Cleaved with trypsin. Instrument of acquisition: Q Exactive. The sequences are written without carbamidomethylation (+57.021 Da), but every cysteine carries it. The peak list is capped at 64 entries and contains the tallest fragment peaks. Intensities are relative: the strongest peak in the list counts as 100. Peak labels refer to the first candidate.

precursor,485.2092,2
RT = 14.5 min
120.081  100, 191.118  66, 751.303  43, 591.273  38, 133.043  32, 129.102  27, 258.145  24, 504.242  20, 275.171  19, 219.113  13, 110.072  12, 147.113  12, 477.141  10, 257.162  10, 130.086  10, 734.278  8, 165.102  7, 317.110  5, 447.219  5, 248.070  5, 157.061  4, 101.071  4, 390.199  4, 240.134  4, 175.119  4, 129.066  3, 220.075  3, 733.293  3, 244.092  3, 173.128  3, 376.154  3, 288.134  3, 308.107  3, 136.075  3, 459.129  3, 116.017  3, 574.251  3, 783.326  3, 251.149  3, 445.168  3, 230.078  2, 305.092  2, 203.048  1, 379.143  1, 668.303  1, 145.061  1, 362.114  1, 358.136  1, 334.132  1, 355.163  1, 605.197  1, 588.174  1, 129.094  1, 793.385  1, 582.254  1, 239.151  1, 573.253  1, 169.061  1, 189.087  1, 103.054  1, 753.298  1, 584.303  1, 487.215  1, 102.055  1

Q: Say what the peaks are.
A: y(1) +K at 147.11, y(2) +Q at 275.17, y(3) +D at 390.20, y(4) +G at 447.22, y(5) +G at 504.24, y(6) +S at 591.27, y(7) +C at 751.30, y(7)^2 at 376.15, b(2) +AF at 219.11, b(3) +C at 379.14, y(1)-H2O at 129.10, y(1)-NH3 at 130.09, y(2)-H2O at 257.16, y(2)-NH3 at 258.15, y(5)-NH3 at 487.22, y(6)-NH3 at 574.25, y(7)-H2O at 733.29, y(7)-NH3 at 734.28, a(2) at 191.12, internal SG at 145.06, internal CS-CO at 220.08, internal GGD at 230.08, internal DQ at 244.09, internal CS at 248.07, internal CSG at 305.09, internal FC at 308.11, internal SGGD at 317.11, internal GGDQ at 358.14, internal CSGG at 362.11, imm. Q at 101.07, imm. F at 120.08, imm. C(cam) at 133.04

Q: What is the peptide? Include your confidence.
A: AFCSGGDQK 0.99

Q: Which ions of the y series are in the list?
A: y1, y2, y3, y4, y5, y6 and y7.

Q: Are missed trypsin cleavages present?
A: Missed cleavages: none.

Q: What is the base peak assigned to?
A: m/z 120.081 represents imm. F, namely the immonium ion of phenylalanine.

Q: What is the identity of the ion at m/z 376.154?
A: The signal at m/z 376.154 corresponds to y(7)^2, namely the last 7 residues (CSGGDQK), charge 2+.